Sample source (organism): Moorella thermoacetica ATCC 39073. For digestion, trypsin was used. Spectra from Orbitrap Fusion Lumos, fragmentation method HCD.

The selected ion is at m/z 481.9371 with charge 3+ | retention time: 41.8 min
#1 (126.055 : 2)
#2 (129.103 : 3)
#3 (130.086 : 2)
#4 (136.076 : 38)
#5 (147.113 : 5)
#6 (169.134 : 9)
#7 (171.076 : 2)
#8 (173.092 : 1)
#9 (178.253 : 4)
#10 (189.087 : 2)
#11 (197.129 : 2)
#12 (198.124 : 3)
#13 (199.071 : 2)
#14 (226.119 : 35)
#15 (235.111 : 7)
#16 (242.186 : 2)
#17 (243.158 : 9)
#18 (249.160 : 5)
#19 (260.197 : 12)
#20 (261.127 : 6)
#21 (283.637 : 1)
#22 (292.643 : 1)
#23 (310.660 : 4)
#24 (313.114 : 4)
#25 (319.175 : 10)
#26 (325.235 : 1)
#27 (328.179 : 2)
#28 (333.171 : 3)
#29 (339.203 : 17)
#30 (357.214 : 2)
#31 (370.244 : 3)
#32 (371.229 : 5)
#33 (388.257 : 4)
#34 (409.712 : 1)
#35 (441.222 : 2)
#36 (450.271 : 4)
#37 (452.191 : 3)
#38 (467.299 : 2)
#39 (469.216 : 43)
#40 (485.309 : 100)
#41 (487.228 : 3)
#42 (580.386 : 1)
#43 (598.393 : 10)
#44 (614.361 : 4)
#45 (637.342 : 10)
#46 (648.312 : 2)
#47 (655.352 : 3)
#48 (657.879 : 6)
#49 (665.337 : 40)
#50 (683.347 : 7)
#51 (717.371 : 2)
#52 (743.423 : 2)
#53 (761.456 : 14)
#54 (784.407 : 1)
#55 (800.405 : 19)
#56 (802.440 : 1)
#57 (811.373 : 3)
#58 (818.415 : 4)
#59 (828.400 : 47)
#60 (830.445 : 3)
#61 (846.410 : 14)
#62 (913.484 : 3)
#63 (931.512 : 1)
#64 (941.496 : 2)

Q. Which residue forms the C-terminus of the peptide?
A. Residue: lysine (K).

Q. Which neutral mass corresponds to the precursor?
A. Computed: 1442.789 Da. Method: (m/z − 1.00728) × 3.

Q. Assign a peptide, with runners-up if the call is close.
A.
1. ESNRPVYIPQIK [confident, 99%]

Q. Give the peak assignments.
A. 485.309 (y4), 828.400 (b7-H2O), 469.216 (b4-H2O), 665.337 (b6-H2O), 136.076 (immonium Y), 226.119 (PQ internal), 339.203 (IPQ internal), 846.410 (b7), 761.456 (y6), 260.197 (y2), 598.393 (y5), 169.134 (PV-CO internal), 243.158 (y4²⁺), 683.347 (b6), 235.111 (b4-H2O²⁺), 657.879 (y11²⁺), 371.229 (y3-NH3), 147.113 (y1), 614.361 (y10²⁺), 818.415 (a7), 313.114 (b3-H2O), 388.257 (y3), 198.124 (PQ-CO internal), 129.103 (y1-H2O), 370.244 (y3-H2O), 487.228 (b4), 333.171 (b6-H2O²⁺), 655.352 (a6), 467.299 (y4-H2O), 130.086 (y1-NH3), 242.186 (y2-H2O), 199.071 (b2-H2O), 189.087 (a2), 197.129 (PV internal), 292.643 (b5²⁺), 283.637 (b5-H2O²⁺)

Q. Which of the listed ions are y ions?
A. y1, y2, y3, y4, y5, y6, y10 and y11.

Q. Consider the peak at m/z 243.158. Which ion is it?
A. It is y4²⁺ at m/z 243.158: the last 4 residues (PQIK), charge 2+.

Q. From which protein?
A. Carbon monoxide dehydrogenase/acetyl-CoA synthase subunit beta (P27989), residues 413 to 424 (other genes whose proteins hold it: 1).

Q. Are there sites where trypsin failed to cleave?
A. None present.